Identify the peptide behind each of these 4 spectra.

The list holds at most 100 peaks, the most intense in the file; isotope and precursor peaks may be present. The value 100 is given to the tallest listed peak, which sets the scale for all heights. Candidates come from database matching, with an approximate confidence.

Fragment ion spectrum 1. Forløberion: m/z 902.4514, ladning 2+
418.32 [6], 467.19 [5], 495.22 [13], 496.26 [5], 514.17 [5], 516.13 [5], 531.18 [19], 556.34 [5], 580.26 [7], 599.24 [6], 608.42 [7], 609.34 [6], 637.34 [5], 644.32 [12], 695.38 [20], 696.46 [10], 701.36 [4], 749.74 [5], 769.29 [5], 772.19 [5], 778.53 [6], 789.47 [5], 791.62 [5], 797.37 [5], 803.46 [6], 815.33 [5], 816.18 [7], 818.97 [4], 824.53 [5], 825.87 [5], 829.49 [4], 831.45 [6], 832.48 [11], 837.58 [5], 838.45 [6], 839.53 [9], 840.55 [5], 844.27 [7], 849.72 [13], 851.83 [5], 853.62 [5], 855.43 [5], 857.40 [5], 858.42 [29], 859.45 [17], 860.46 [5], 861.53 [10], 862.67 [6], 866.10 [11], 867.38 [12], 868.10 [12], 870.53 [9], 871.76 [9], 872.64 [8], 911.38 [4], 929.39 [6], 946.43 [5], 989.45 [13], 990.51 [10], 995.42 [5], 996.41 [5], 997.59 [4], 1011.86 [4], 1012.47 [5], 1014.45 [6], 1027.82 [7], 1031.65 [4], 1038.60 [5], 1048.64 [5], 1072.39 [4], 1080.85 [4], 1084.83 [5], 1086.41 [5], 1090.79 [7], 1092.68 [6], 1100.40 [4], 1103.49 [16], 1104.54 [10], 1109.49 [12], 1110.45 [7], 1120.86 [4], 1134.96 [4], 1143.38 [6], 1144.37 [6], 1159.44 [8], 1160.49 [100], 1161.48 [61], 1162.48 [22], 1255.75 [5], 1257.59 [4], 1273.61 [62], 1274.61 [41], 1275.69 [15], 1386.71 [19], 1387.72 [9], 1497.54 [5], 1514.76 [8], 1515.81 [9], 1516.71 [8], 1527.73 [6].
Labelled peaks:
495.22  y4
608.42  y5
695.38  y6
858.42  y7
989.45  y8
1103.49  y9
1160.49  y10
1273.61  y11
637.34  y11^2
1386.71  y12
1514.76  y13
531.18  b5
644.32  b6
701.36  b7
815.33  b8
946.43  b9
1109.49  b10
514.17  b5-NH3
797.37  b8-H2O
929.39  b9-NH3
496.26  y4+i
696.46  y6+i
859.45  y7+i
990.51  y8+i
1104.54  y9+i
1110.45  b10+i
1161.48  y10+i
1274.61  y11+i
1387.72  y12+i
1515.81  y13+i
Potential peptides:
  M[+15.9949]AAQIIGNMYSLTDQK[+4.0251]	99%
Species: Homo sapiens

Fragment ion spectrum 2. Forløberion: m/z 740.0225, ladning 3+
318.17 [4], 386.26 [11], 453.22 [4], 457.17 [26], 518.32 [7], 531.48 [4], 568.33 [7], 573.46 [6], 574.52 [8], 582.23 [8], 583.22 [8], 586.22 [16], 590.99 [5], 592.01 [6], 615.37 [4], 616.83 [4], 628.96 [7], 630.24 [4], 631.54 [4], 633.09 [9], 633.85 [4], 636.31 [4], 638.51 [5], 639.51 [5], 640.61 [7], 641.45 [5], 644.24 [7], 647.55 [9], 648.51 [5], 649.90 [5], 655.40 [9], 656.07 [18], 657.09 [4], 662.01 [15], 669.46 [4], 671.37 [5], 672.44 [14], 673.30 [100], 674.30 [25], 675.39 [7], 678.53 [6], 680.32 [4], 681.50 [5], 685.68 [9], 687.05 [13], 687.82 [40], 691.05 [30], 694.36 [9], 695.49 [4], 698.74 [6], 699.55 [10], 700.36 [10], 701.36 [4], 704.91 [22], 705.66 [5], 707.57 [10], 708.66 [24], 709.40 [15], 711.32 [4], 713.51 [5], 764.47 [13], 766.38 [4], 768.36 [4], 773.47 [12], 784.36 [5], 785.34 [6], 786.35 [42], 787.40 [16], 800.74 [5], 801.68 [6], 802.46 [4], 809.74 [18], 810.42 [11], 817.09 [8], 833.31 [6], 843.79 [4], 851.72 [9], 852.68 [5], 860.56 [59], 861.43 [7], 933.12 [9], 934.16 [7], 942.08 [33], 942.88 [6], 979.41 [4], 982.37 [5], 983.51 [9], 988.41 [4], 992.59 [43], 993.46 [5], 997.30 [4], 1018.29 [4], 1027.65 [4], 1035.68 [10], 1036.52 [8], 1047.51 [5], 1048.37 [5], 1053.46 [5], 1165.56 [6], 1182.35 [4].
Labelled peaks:
386.26  y4
457.17  y5
586.22  y6
673.30  y7
786.35  y8
1165.56  y11
766.38  y14^2
809.74  y15^2
860.56  y16^2
942.08  y17^2
992.59  y18^2
662.01  y18^3
691.05  y19^3
1053.46  b9
773.47  b13^2
768.36  y8-H2O
933.12  y17-H2O^2
983.51  y18-H2O^2
764.47  b13-H2O^2
674.30  y7+i
787.40  y8+i
Potential peptides:
  FSTYTSDK[+8.0142]DENK[+8.0142]LSEASGGR[+10.0083]	99%
Species: Homo sapiens

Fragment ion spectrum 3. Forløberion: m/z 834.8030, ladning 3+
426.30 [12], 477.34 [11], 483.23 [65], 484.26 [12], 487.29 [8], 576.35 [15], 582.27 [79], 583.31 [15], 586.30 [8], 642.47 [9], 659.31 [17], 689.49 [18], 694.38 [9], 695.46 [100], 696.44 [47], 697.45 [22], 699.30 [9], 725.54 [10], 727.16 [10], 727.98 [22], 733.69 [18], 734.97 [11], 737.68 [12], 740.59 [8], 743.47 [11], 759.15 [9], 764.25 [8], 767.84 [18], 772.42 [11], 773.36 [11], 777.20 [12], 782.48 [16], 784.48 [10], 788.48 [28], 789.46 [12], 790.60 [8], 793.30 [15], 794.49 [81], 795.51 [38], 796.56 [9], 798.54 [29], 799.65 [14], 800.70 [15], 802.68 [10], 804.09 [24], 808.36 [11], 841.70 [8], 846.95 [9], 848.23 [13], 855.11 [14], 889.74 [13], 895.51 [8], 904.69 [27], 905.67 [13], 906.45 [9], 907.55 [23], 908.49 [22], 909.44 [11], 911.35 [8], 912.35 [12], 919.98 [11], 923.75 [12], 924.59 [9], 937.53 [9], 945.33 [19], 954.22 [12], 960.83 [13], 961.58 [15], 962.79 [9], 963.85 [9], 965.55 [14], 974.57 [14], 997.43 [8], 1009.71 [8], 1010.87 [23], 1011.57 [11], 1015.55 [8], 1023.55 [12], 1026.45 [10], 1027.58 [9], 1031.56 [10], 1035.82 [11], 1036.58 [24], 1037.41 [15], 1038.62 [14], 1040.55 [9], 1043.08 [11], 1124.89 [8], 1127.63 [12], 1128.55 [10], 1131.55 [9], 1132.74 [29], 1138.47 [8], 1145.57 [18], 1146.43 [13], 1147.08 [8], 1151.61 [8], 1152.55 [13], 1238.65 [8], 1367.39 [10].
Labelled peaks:
426.30  y4
483.23  y5
582.27  y6
695.46  y7
794.49  y8
907.55  y9
1151.61  y11
576.35  y11^2
1023.55  y19^2
1145.57  y21^2
764.25  y21^3
659.31  b6
772.42  b7
1238.65  b11
798.54  b14^2
855.11  b15^2
904.69  b16^2
895.51  b16-H2O^2
1036.58  y10 or b9
484.26  y5+i
583.31  y6+i
696.44  y7+i
795.51  y8+i
Potential peptides:
  VLEDSDLK[+4.0251]K[+4.0251]SDIDEIVLVGGSTR[+6.0201]	99%
Species: Homo sapiens

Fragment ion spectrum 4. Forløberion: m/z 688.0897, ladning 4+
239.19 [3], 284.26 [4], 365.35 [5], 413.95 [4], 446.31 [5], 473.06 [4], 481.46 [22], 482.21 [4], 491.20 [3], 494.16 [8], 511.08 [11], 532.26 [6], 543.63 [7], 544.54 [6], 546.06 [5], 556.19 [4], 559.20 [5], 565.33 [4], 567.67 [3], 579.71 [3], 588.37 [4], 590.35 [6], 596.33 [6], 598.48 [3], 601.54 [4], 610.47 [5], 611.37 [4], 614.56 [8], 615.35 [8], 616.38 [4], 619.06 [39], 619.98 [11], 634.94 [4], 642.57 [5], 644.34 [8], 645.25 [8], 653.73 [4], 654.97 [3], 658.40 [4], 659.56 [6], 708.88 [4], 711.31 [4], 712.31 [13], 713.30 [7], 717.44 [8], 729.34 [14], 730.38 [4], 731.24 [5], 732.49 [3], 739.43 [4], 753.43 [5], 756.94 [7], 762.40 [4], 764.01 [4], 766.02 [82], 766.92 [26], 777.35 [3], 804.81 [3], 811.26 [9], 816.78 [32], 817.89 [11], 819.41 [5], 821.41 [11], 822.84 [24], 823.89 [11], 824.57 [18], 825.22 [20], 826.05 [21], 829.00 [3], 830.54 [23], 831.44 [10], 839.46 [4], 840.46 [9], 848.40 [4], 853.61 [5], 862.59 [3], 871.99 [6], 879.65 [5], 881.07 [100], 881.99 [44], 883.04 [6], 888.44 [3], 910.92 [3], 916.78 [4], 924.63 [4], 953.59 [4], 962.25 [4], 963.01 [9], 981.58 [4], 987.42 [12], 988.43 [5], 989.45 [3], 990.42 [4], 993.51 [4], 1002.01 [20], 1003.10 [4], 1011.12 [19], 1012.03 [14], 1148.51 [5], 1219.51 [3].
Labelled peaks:
590.35  y5
753.43  y6
840.46  y7
987.42  y8
494.16  y8^2
766.02  y13^2
511.08  y13^3
830.54  y14^2
881.07  y15^2
1011.12  y17^2
822.84  y21^3
284.26  b2
615.35  b5
729.34  b6
1219.51  b10
821.41  y14-H2O^2
1002.01  y17-H2O^2
816.78  y21-H2O^3
711.31  b6-H2O
712.31  b6-NH3 or y18^3
616.38  b5+i
730.38  b6+i
988.43  y8+i
Potential peptides:
  FK[+8.0142]PAYNPYTEPSMEVFSYHQGLK[+8.0142]	99%
Species: Homo sapiens

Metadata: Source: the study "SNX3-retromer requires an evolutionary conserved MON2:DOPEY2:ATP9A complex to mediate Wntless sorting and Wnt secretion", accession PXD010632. The material is from Homo sapiens. The study identifies interaction partners of the retromer-associated sorting nexin SNX3 in human cells to understand how SNX3-retromer sorts the Wnt chaperone Wntless. GFP, GFP-SNX3 and GFP-SNX12 expressing RPE-1 cells were SILAC-labelled, immunoisolated with GFP traps, pooled and analysed together in one multiplexed LC-MS/MS dataset. The sample: strain: RPE-1; material: cell lysate; extract: GFP nanotrap immunoprecipitation; silac channels: GFP (light), GFP-SNX3 (medium), GFP-SNX12 (heavy). Proteins were subjected to digestion with trypsin. Acquisition details: instrument LTQ Orbitrap Velos, fragmentation CID. Fragment m/z values are accurate only to about 0.5.